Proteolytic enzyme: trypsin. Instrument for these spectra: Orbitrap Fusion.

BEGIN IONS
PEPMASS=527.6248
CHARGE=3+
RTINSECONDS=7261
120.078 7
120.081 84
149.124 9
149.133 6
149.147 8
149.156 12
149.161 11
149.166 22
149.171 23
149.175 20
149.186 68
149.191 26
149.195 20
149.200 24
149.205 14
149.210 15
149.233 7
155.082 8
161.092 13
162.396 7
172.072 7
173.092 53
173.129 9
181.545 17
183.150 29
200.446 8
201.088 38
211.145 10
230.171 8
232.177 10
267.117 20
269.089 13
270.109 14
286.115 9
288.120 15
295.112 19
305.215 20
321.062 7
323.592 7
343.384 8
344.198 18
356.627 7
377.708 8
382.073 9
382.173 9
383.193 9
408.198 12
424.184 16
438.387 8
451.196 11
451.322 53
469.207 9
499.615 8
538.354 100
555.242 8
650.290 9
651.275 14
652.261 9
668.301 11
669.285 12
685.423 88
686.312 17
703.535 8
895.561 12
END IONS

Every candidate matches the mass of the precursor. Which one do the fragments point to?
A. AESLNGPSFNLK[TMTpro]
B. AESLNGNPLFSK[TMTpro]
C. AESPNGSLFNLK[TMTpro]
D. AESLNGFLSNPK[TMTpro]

Answer: B
Tally of matched b and y ions: 3 for A, 7 for B, 3 for C and 3 for D.

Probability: 99%
Peak labels: F immonium 120.081; int. NG 172.072; a2 173.092; int. PL-CO 183.150; b2 201.088; int. PL 211.145; b3-H2O 270.109; int. NGN 286.115; b3 288.120; whole tag 305.215; b4-H2O 383.193; y1 451.322; y2 538.354; b6-NH3 555.242; b7-H2O 668.301; b7-NH3 669.285; y3 685.423; b7 686.312; y5 895.561